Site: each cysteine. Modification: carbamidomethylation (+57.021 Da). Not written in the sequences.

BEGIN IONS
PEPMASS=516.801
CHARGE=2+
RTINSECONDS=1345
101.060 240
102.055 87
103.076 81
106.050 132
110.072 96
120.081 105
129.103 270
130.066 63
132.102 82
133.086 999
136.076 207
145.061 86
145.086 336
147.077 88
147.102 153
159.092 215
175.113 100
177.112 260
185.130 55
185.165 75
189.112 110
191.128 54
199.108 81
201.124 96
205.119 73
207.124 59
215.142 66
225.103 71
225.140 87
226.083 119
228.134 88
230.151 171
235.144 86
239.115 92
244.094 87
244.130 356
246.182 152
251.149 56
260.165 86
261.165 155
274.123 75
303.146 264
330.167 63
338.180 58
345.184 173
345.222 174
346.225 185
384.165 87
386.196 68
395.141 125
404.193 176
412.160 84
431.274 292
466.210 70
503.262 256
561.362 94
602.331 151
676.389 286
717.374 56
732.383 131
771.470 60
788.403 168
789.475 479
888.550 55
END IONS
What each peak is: 246.182 y2, 561.362 y5, 676.389 y6, 789.475 y7, 888.550 y8, 145.061 b2, 244.130 b3, 771.470 y7-H2O
Top hit: SGVLDTLTKV
Estimated confidence: very strong, 99%
PTMs: none; Molecular formula: C45H81N11O16; Calculated monoisotopic mass: 1031.5863 Da; Backbone bonds with an ion: 5 of 9; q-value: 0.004; Species: Homo sapiens; Observed mass: 1031.587 Da; Order taken from the database: S1-G2, T6-T8, K9-V10

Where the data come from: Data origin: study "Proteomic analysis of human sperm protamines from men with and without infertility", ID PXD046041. Source organism: Homo sapiens. Sample conditions: material: sperm; extract: acid-extracted protamines, gel bands of protamine 1 and 2. Enzyme used for proteolysis: trypsin. Spectra from Orbitrap Fusion Lumos.